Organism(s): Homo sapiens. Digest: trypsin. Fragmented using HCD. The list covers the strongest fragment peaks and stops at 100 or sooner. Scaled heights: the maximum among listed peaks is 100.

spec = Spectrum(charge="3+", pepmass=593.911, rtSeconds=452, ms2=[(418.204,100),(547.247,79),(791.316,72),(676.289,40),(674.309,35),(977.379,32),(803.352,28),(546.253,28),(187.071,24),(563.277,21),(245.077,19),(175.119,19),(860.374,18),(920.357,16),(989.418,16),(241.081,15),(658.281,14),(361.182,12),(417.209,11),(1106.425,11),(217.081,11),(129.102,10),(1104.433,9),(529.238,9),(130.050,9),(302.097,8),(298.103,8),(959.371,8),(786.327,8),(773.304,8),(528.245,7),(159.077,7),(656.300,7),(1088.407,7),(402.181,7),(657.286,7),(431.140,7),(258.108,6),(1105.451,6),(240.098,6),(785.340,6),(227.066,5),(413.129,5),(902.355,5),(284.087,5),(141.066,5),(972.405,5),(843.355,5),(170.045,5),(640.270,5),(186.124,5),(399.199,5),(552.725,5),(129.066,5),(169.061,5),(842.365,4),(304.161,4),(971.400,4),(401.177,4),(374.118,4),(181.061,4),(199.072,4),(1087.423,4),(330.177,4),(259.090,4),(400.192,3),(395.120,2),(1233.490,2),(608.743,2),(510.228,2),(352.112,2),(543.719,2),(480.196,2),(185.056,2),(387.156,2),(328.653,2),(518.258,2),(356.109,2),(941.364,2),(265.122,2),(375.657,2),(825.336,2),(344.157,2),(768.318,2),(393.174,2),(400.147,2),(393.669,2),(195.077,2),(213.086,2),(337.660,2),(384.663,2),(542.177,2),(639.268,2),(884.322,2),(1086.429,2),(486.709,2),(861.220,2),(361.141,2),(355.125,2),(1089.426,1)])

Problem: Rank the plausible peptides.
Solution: KGSGSEQEGEDEEGGER [0.90]

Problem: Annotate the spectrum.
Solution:
internal EG-CO: 159.077
internal EG-H2O: 169.061
y1: 175.119
b2: 186.124
internal EG: 187.071
internal SE-H2O: 199.072
internal SE: 217.081
internal ED-H2O: 227.066
internal EQ-H2O: 240.098
internal EE-H2O: 241.081
internal ED: 245.077
internal EQ: 258.108
internal EE: 259.090
y5-H2O^2+: 265.122
internal GED-H2O: 284.087
internal GED: 302.097
y2: 304.161
b7-H2O^2+: 328.653
b4: 330.177
b7^2+: 337.660
y3-NH3: 344.157
internal EDE-H2O: 356.109
y3: 361.182
internal EDE: 374.118
y7-H2O^2+: 387.156
b8-H2O^2+: 393.174
b8-NH3^2+: 393.669
b5-H2O: 399.199
y4-H2O: 400.192
y4-NH3: 401.177
b8^2+: 402.181
b5: 417.209
y4: 418.204
internal EGED: 431.140
a6: 518.258
b6-H2O: 528.245
y5-H2O: 529.238
b11-H2O^2+: 543.719
b6: 546.253
y5: 547.247
b11^2+: 552.725
b7-H2O: 656.300
b7-NH3: 657.286
y6-H2O: 658.281
b7: 674.309
y6: 676.289
y7-H2O: 773.304
b8-H2O: 785.340
b8-NH3: 786.327
y7: 791.316
b8: 803.352
b9-H2O: 842.365
b9-NH3: 843.355
b9: 860.374
y8-H2O: 902.355
y8: 920.357
y9-H2O: 959.371
b10-H2O: 971.400
y9: 977.379
b10: 989.418
b11-H2O: 1086.429
b11-NH3: 1087.423
y10-H2O: 1088.407
y10: 1106.425
b12: 1233.490

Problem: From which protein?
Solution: RNA polymerase-associated protein CTR9 homolog (CTR9, Q6PD62), residues 939 to 955.

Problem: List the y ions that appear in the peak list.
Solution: y1, y2, y3, y4, y5, y6, y7, y8, y9 and y10.

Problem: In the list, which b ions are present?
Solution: b2, b4, b5, b6, b7, b8, b9, b10, b11 and b12.

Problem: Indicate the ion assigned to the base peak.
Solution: Peak m/z 418.204 -> y4: the last 4 residues (GGER), charge 1+.